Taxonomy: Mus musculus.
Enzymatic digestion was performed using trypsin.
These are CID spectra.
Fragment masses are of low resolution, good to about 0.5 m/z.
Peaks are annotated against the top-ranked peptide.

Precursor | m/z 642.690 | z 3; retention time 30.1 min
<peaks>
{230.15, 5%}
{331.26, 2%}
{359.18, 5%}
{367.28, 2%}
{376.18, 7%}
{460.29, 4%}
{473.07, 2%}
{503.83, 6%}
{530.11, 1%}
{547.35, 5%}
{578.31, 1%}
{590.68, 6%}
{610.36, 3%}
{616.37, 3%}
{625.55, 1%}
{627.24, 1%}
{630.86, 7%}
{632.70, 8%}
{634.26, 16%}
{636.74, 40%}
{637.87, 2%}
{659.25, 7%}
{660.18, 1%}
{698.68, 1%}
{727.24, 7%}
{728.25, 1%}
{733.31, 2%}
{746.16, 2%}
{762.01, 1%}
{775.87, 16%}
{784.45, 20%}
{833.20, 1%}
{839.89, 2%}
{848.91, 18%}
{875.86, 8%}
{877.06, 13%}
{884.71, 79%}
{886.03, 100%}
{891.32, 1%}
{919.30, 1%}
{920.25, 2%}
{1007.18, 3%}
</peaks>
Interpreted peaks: 376.18 is y1 +K(+229.16) | 733.31 is y2 +K(+229.16) | 503.83 is y4(2+) +SW | 547.35 is y5(2+) +S | 590.68 is y6(2+) +S | 634.26 is y7(2+) +S | 727.24 is y9(2+) +GE | 784.45 is y10(2+) +N | 473.07 is b2 +(+229.16)-EN | 659.25 is b4 +GE | 636.74 is parent-H2O(3+) | 660.18 is b4 13C
Likeliest peptide: (+229.16)-ENGESSSSWK(+229.16)K(+229.16) 0.99
Chemical formula: C75[13C]12H139N18[15N]3O27; Matched intensity: 29%; Bonds covered: 8 of 10; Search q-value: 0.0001; Source protein: Calcium/calmodulin-dependent protein kinase type 1D (Camk1d, Q8BW96); Species: Mus musculus; Order taken from the database: G3-E4, S8-W9